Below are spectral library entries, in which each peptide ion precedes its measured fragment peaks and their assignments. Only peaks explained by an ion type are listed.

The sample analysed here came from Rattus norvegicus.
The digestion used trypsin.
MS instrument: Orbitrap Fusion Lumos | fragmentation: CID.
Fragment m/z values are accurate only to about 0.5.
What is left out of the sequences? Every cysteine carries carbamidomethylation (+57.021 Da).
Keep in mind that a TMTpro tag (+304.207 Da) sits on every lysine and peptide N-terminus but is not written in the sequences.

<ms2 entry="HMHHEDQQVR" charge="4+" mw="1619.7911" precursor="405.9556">
<masses>364.64 546.38 442.28 424.35 274.21 530.26 221.70 513.23 393.97 524.91 175.14 385.20 384.29 610.40 488.65 590.19 355.83 645.32 456.33</masses>
<heights>100 23 22 22 19 18 17 16 14 13 12 11 11 10 10 9 7 7 6</heights>
<ion>"b6+++" "b6++" "b1" "b4++" "y2" "y4" "b1++" "y4-NH3" "y9+++" "y8++" "y1" "y3-NH3" "y3-H2O" "b7++" "b5++" "y9++" "b3++" "y5" "y7++"</ion>
</ms2>
Assignment confidence: near certain, 99%